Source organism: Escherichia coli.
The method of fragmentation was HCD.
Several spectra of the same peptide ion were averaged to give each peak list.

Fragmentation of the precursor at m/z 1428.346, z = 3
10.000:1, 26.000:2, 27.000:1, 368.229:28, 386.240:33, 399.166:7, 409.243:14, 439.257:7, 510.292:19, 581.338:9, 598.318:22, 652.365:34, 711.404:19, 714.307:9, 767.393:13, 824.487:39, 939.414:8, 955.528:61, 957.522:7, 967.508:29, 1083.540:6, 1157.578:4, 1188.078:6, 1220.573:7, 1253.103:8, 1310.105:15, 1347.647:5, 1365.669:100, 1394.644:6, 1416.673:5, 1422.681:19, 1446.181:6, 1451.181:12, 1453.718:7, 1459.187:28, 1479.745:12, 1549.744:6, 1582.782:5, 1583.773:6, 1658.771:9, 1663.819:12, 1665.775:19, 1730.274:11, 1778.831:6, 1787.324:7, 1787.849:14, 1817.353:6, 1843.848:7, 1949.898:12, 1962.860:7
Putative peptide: KGVTPDIIMPTGNEETETGEKFEDN[+0.9840]ALPWDSIDAATYVK
Confidence: 70%
Other possibilities: KGVTPDIIMPTGN[+0.9840]EETETGEKFEDNALPWDSIDAATYVK - 20%
Same sequence; the site is what is uncertain.
Protein: Tail-specific protease (prc, P23865); Protein positions: 522-560
Assigned peaks (best match):
10.000:1 ?, 26.000:2 ?, 27.000:1 ?, 368.229:28 b4-H2O, 386.240:33 b4, 399.166:7 int. PWD, 409.243:14 y3, 439.257:7 int. PDII, 510.292:19 y4, 581.338:9 ?, 598.318:22 b6, 652.365:34 y6, 711.404:19 b7, 714.307:9 int. PWDSID, 767.393:13 y7, 824.487:39 b8, 939.414:8 ?, 955.528:61 b9, 957.522:7 ?, 967.508:29 y9, 1083.540:6 ?, 1157.578:4 ?, 1188.078:6 b22^2+, 1220.573:7 ?, 1253.103:8 ?, 1310.105:15 b24^2+, 1347.647:5 y12-H2O, 1365.669:100 y12, 1394.644:6 ?, 1416.673:5 ?, 1422.681:19 p-NH3^3+, 1446.181:6 ?, 1451.181:12 b27-NH3^2+, 1453.718:7 ?, 1459.187:28 ?, 1479.745:12 ?, 1549.744:6 ?, 1582.782:5 b15, 1583.773:6 b15 isotope, 1658.771:9 b30^2+, 1663.819:12 ?, 1665.775:19 ?, 1730.274:11 y31^2+, 1778.831:6 ?, 1787.324:7 ?, 1787.849:14 ?, 1817.353:6 ?, 1843.848:7 ?, 1949.898:12 ?, 1962.860:7 ?